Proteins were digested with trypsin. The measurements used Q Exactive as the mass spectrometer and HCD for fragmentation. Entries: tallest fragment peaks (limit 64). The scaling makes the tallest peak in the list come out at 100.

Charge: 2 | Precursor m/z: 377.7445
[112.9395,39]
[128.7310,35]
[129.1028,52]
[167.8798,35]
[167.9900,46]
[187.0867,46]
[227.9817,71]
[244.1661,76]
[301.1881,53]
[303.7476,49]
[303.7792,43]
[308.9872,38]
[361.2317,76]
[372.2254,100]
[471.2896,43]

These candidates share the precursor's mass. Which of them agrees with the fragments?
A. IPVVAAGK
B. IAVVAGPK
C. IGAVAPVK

Candidate B, IAVVAGPK.

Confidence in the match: confident, 99%
Marked peaks:
- y1-H2O, 129.1028
- y2, 244.1661
- y3, 301.1881
- y4, 372.2254
- y5, 471.2896